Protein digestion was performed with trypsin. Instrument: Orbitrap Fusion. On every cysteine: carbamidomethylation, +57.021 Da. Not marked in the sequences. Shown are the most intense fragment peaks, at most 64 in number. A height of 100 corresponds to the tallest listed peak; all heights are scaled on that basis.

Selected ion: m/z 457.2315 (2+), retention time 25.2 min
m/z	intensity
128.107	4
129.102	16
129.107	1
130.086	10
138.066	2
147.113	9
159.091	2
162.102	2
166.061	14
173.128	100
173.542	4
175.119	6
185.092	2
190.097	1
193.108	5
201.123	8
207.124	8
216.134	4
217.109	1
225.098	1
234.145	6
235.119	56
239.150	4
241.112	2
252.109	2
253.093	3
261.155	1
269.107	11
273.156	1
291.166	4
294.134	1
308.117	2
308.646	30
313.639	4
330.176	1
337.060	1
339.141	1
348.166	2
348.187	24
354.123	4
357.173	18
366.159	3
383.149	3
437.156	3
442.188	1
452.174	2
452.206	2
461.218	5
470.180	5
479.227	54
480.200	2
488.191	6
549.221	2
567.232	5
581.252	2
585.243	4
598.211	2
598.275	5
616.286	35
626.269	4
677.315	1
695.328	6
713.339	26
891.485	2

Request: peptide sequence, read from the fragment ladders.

The neutral mass is 912.448 Da for the 2+ precursor at m/z 457.2315.

For the y series, read from the C-terminus and start from water plus a proton (19.018):
y1 147.113: +128.095 = K
y2 234.145: +87.032 = S
y3 291.166: +57.021 = G
y4 348.187: +57.021 = G
y5 479.227: +131.040 = M
y6 616.286: +137.059 = H
y7 713.339: +97.053 = P
Delta (MH+ - last y): 200.12 = tentatively L/I + S, or T + V, order unknown

Combined: [200.12 Da]PHMGGSK. These steps give only the mass of each gap.

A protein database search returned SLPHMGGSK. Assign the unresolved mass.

SL accounts for the 200.12 gap (calc. 200.116).
Peptide mass: 912.449 Da (calculated).

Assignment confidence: very strong
Explained peaks:
| m/z | ion |
|---|---|
| 173.128 | a_2 |
| 235.119 | int. PH |
| 479.227 | y_5 |
| 616.286 | y_6 |
| 308.646 | y_6++ |
| 713.339 | y_7 |
| 348.187 | y_4 |
| 357.173 | y_7++ |
| 129.102 | y_1-H2O |
| 269.107 | int. HM |
| 130.086 | y_1-NH3 |
| 147.113 | y_1 |
| 207.124 | int. PH-CO |
| 201.123 | b_2 |
| 234.145 | y_2 |
| 695.328 | y_7-H2O |
| 461.218 | y_5-H2O |
| 567.232 | int. PHMGGS |
| 598.275 | y_6-H2O |
| 291.166 | y_3 |
| 216.134 | y_2-H2O |
| 366.159 | int. PHM |
| 383.149 | int. HMGG |
| 480.200 | int. PHMGG |
| 348.166 | y_7-H2O++ |
| 241.112 | int. HM-CO |
| 330.176 | y_4-H2O |
| 273.156 | y_3-H2O |